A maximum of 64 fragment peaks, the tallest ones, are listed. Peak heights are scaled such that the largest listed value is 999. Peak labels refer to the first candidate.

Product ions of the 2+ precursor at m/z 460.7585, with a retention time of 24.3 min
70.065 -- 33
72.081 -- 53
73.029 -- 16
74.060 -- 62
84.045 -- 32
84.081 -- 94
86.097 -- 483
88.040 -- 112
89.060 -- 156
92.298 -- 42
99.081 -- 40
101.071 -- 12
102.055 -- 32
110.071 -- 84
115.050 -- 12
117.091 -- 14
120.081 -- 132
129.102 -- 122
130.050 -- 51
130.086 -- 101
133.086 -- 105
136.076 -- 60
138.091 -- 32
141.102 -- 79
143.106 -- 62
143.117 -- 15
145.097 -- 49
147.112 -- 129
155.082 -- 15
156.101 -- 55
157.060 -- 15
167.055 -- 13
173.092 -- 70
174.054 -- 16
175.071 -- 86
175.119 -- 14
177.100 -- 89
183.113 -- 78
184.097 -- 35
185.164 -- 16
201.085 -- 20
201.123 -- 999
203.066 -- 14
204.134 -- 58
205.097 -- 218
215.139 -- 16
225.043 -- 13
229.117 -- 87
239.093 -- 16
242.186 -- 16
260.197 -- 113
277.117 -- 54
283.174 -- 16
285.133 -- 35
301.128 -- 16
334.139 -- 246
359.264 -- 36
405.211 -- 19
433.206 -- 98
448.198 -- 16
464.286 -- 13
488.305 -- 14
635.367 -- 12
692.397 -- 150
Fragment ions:
201.12,a2
86.10,immonium L/I
334.14,GFE internal
205.10,GF internal
692.40,y6
120.08,immonium F
147.11,y1
129.10,y1-18
260.20,y2
88.04,a1
130.09,y1-17
433.21,b4
84.08,immonium K-17
177.10,GF-28 internal
229.12,b2
277.12,FE internal
72.08,immonium V
359.26,y3
84.05,immonium E-18
102.06,immonium E
405.21,a4
242.19,y2-18
488.31,y4
Hits:
#1 DLGFEVIK (99%)
Modified residues: none
Formula: C43H69N9O13
Monoisotopic mass: 919.5015 Da
Precursor error: +1.0 ppm
Bond coverage: 5 of 7
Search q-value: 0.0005
Stretches of unproven order: D1-L2, G3-F4

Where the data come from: Protease for the digest: trypsin. Ion dissociation was performed by HCD.